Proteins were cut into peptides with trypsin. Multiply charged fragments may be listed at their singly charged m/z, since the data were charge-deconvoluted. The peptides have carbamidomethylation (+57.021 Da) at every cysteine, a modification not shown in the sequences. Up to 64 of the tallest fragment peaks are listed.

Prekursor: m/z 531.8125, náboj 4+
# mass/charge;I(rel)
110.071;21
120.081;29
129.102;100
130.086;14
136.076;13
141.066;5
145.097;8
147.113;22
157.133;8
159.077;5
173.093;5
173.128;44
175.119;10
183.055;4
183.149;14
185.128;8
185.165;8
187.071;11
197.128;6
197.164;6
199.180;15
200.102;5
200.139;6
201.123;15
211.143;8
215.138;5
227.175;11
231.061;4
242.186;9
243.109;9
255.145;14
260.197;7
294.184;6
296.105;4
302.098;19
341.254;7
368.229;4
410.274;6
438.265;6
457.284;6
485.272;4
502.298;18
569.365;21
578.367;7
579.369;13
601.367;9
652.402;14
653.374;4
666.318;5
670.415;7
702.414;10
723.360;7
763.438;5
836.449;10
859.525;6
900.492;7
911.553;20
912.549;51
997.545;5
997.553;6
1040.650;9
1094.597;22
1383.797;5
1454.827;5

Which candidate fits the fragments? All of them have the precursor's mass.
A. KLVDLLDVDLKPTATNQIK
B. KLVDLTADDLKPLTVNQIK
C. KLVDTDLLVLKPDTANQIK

Answer: B (KLVDLTADDLKPLTVNQIK).

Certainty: near certain, 99%
Fragment annotation:
129.10: y1-H2O+
130.09: y1-NH3+
147.11: y1+
242.19: b2+
260.20: y2+
302.10: int(ADD)
341.25: b3+
485.27: y4-NH3+
502.30: y4+
569.37: b5+
601.37: y5+
652.40: b6-H2O+
670.42: b6+
702.41: y6+
912.55: y8+
1040.65: y9+
1454.83: y13+